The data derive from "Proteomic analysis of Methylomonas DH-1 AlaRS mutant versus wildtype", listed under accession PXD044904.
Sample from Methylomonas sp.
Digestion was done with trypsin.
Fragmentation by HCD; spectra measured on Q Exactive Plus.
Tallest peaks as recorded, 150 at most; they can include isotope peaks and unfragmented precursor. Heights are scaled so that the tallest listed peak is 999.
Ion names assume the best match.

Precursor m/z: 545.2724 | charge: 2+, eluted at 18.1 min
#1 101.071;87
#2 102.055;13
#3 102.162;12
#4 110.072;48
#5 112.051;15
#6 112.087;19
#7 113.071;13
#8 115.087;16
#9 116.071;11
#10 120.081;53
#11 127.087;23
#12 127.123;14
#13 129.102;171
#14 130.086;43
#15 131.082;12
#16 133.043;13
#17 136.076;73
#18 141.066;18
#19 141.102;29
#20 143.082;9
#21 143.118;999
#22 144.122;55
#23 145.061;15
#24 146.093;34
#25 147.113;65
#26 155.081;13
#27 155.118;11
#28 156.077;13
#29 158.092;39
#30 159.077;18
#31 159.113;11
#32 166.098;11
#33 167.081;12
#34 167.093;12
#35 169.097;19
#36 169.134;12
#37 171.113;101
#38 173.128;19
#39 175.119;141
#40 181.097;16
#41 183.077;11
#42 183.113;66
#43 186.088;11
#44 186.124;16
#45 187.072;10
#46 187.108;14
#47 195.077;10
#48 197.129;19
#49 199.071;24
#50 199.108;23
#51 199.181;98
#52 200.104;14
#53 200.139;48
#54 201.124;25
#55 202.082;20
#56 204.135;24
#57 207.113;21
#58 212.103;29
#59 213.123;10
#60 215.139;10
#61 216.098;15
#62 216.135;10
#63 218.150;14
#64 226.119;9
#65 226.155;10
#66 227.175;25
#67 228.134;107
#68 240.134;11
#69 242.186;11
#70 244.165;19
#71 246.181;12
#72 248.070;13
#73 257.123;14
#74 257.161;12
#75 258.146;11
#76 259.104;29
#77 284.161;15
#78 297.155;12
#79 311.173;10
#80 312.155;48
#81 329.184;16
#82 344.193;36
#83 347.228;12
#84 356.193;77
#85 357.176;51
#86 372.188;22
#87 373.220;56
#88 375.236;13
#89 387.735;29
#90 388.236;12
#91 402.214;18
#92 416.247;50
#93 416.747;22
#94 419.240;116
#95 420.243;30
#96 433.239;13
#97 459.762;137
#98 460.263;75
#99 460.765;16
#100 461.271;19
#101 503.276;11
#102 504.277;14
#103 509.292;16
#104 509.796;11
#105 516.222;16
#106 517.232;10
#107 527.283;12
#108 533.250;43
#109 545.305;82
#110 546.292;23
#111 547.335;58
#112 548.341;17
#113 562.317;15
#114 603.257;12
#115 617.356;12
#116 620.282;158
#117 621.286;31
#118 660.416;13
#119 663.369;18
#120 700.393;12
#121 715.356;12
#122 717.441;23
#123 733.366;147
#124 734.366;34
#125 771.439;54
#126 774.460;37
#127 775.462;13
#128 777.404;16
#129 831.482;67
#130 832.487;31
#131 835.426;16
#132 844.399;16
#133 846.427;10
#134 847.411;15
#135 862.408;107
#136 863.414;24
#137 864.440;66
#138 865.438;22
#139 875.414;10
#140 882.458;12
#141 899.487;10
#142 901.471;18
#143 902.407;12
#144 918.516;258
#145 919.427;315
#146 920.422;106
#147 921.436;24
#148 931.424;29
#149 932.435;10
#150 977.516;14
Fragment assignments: 175.119 [y(1) +R] | 373.220 [y(3) +PT] | 533.250 [y(4) +C[Carbamidomethyl]] | 620.282 [y(5) +S] | 733.366 [y(6) +L] | 862.408 [y(7) +E] | 919.427 [y(8) +G] | 171.113 [b(1) +[Carbamidomethyl]-I] | 228.134 [b(2) +G] | 357.176 [b(3) +E] | 158.092 [y(1)-NH3] | 356.193 [y(3)-NH3] | 516.222 [y(4)-NH3] | 603.257 [y(5)-NH3] | 715.356 [y(6)-H2O] | 844.399 [y(7)-H2O] | 902.407 [y(8)-NH3] | 143.118 [a(1)] | 200.139 [a(2)] | 329.184 [a(3)] | 159.077 [internal GE-CO] | 173.128 [internal LS-CO] | 181.097 [internal PT-H2O] | 183.113 [internal LS-H2O] | 187.072 [internal GE] | 199.108 [internal PT] | 201.124 [internal LS] | 248.070 [internal SC[Carbamidomethyl]] | 102.055 [immonium E] | 112.087 [immonium R-NH3] | 133.043 [immonium C(cam)] | 144.122 [a(1) 13C] | 621.286 [y(5) 13C] | 734.366 [y(6) 13C] | 863.414 [y(7) 13C]
Sequence: [Carbamidomethyl]-IGELSC[Carbamidomethyl]PTR
Confidence in the match: 85%
Not ruled out: n/a
PTMs: carbamidomethylation on the N-terminus and carbamidomethylation on C6; Formula: C44H76N14O16S; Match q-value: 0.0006; Precursor neutral mass: 1088.530 Da